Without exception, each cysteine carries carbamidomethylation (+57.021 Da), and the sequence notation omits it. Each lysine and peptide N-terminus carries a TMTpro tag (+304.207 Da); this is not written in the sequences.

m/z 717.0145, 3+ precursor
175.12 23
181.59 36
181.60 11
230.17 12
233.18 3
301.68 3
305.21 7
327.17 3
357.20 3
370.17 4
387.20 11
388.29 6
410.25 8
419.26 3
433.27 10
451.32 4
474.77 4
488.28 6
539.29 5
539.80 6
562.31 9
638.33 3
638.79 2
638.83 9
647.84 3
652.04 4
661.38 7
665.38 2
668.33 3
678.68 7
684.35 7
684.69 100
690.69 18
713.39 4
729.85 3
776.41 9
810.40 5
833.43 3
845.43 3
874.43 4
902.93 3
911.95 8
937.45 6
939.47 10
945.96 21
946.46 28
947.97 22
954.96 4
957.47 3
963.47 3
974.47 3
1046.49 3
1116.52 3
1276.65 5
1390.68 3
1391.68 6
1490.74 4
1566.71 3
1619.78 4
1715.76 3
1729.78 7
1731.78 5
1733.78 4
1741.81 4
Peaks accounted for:
mz,ion
175.12,y1
305.21,tag ion
370.17,y3-NH3
387.20,y3
410.25,y4++
433.27,b1
474.77,y5++
539.29,y6++
539.80,y6++ 13C
562.31,b2
638.33,y8-H3PO4++
661.38,b3
684.35,parent-H3PO4+++
776.41,b4
845.43,b5-H3PO4
974.47,b6-H3PO4
1390.68,y9-H3PO4
Candidate sequences:
#1 QEVDS(ph)EEEKPDR	99%
PTMs: phosphorylation on S5; Monoisotopic mass: 2148.0233 Da; Explained intensity: 23%; Bonds covered: 9 of 11; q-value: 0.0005; Organism: Mus musculus; Stretches of unproven order: S5-E6, P10-D11

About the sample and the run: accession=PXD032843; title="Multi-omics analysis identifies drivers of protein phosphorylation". organism=Mus musculus. The study asks which genetic factors drive protein phosphorylation across genetically diverse mice. Heart, kidney and liver from one male and one female mouse of each of 58 Collaborative Cross strains were profiled for proteins, phosphopeptides and transcripts. Phosphorylation QTL were mapped and mediation analysis identified kinases and other regulators. Each run is a TMT multiplex of many mice. The sample: strain: Collaborative Cross strains (mixed in multiplex); material: heart; treatment: fasted 6 hours; extract: Fe-NTA phosphopeptide enrichment; multiplexed samples: male and female mice of 58 Collaborative Cross strains plus pooled reference. The enzyme used for digestion was trypsin. Acquired with HCD fragmentation.